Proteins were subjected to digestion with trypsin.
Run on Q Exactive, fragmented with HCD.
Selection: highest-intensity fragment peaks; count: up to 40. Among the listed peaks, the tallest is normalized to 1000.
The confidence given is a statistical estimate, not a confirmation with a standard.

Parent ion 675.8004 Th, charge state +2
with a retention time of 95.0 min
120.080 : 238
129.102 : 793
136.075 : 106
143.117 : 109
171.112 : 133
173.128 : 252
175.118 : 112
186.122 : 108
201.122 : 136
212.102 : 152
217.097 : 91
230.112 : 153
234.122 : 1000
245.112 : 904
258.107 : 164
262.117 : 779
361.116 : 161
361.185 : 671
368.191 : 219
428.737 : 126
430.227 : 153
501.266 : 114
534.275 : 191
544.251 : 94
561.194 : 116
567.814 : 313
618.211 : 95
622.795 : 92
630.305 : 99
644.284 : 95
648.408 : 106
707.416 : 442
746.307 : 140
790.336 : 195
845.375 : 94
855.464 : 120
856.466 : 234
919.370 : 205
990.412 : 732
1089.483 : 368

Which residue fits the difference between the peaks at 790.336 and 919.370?
Gap: 129.034 | Match: glutamate (E) | Residue mass: 129.043

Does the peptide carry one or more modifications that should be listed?
Yes. On the peptide: carbamidomethylation on C6.

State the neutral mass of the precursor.
The calculation (m/z − 1.00728) × 2 returns 1349.586 Da.

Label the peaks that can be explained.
[(245.112, "y2"), (430.227, "y4"), (501.266, "y5"), (630.305, "y6"), (790.336, "y7"), (919.370, "y8"), (990.412, "y9"), (1089.483, "y10"), (262.117, "b2"), (361.185, "b3"), (234.122, "a2"), (143.117, "internal VA-CO"), (171.112, "internal VA"), (186.122, "internal GK"), (258.107, "internal EAG"), (361.116, "internal AEC(cam)"), (120.080, "immonium F")]

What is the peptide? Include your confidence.
* NFVAEC(cam)EAGKPE (0.99)

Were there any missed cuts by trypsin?
There are none.